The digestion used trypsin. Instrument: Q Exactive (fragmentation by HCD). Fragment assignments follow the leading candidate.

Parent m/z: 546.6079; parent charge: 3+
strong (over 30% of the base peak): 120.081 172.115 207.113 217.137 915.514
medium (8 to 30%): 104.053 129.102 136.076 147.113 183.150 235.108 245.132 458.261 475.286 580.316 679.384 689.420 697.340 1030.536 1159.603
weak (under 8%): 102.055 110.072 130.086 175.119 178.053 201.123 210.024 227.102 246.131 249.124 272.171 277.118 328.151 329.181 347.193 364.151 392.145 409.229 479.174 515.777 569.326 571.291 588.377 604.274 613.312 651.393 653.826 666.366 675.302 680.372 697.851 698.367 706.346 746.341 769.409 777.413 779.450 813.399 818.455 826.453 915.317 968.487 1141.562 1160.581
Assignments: 147.113 y1, 347.193 y3, 475.286 y4, 588.377 y5, 689.420 y6, 818.455 y7, 915.514 y8, 458.261 y8^2, 1030.536 y9, 515.777 y9^2, 1159.603 y10, 653.826 y11^2, 697.340 y12^2, 245.132 b2, 746.341 b13^2, 129.102 y1-H2O, 130.086 y1-NH3, 201.123 y2-NH3, 329.181 y3-H2O, 1141.562 y10-H2O, 571.291 y10-H2O^2, 217.137 a2, 207.113 internal-SF-CO, 227.102 internal-PE, 235.108 internal-SF, 249.124 internal-FE-CO, 277.118 internal-FE, 328.151 internal-PET, 364.151 internal-SFE, 392.145 internal-FED, 479.174 internal-SFED, 569.326 internal-PETIK, 698.367 internal-PETIKE, 102.055 imm E, 104.053 imm M, 120.081 imm F
Peptide call: MISFEDPETIKEAK - 99%
Mods: none | Formula: C72H116N16O25S | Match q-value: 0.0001 | Observed mass: 1636.802 Da